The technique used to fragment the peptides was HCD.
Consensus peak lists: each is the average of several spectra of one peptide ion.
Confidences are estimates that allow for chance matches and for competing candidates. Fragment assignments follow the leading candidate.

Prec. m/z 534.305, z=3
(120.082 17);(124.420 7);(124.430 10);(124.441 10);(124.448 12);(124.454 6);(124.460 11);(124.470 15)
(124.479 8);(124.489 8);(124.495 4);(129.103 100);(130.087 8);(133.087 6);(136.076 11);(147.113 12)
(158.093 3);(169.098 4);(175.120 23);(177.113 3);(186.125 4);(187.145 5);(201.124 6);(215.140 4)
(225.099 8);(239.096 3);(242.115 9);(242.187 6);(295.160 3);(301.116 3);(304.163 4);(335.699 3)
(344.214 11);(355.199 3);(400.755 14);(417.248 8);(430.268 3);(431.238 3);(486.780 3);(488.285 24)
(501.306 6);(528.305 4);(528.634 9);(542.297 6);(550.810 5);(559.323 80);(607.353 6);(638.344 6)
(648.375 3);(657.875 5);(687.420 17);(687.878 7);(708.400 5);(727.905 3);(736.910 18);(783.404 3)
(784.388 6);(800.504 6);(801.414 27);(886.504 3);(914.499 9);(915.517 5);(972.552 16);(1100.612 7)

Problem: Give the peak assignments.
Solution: y1+ +R at 175.120 | y2+ +E at 304.163 | y3+ +I at 417.248 | y4+ +A at 488.285 | y5+ +A at 559.323 | y6+ +K at 687.420 | y6++ at 344.214 | y7+ +L at 800.504 | y7++ at 400.755 | y9+ +GD at 972.552 | y9++ at 486.780 | y10+ +Q at 1100.612 | y10++ at 550.810 | y11++ +L at 607.353 | y12++ +T at 657.875 | y13++ +T at 708.400 | y14++ +G at 736.910 | b2+ +KG at 186.125 | b5+ +TTL at 501.306 | b8+ +QGD at 801.414 | b9+ +L at 914.499 | y1-NH3+ at 158.093 | y5-NH3+ at 542.297 | y6-NH3++ at 335.699 | y14-H2O++ at 727.905 | b2-NH3+ at 169.098 | b8-H2O+ at 783.404 | b8-NH3+ at 784.388 | a9+ at 886.504 | p-H2O+++ at 528.305 | p-NH3+++ at 528.634 | int. TL-CO at 187.145 | int. TL at 215.140 | int. LK at 242.187 | int. QGD at 301.116 | b9+ 13C at 915.517

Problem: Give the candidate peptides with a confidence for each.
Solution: KGTTLQGDLKAAIER
Match confidence: very strong

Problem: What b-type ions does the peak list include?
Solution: b2, b5, b8 and b9.

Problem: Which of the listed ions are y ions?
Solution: y1, y2, y3, y4, y5, y6, y7, y9, y10, y11, y12, y13 and y14.

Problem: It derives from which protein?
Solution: Superoxide dismutase [Mn] (sodA, P00448), residues 91 to 105.

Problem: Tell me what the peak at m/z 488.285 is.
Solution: Identity of m/z 488.285: y4+ - the last 4 residues (AIER), charge 1+.